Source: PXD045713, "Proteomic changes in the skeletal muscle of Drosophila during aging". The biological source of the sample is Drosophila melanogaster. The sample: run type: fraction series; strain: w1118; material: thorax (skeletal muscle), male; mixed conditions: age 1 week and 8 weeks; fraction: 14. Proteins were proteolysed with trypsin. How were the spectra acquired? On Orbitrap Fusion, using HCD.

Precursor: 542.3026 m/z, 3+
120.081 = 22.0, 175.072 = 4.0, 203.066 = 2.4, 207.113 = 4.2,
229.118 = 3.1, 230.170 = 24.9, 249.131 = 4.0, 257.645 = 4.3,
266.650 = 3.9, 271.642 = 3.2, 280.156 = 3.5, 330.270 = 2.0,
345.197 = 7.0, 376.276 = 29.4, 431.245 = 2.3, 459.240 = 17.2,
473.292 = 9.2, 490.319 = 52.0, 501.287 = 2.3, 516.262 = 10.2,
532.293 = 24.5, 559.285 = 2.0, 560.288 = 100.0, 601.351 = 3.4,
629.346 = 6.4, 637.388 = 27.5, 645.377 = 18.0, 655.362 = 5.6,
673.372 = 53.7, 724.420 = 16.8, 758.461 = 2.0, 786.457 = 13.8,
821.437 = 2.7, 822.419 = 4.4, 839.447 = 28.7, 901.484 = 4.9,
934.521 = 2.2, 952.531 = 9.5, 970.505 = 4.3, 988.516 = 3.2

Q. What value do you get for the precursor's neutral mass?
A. Neutral mass = 3 × (m/z − 1.00728) = 1623.886 Da.

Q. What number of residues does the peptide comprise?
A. The peptide is 10 residues long.

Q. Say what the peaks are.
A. 120.081 = immonium F, 175.072 = internal DS-CO, 203.066 = internal DS, 229.118 = internal LD, 230.170 = whole tag, 345.197 = b1, 376.276 = y1, 431.245 = a2, 459.240 = b2, 473.292 = y2-NH3, 490.319 = y2, 532.293 = a3, 560.288 = b3, 637.388 = y3, 645.377 = a4, 655.362 = b4-H2O, 673.372 = b4, 724.420 = y4, 758.461 = a5, 786.457 = b5, 821.437 = y5-H2O, 822.419 = y5-NH3, 839.447 = y5, 901.484 = b6, 934.521 = y6-H2O, 952.531 = y6, 970.505 = b7-H2O, 988.516 = b7

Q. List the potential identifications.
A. (tmt)-DNTILDSFNK(tmt)
Match confidence: almost certain

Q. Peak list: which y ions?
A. y1, y2, y3, y4, y5 and y6.

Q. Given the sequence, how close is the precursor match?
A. Taking 542.3031 as the calculated m/z, the error equals -0.9 ppm.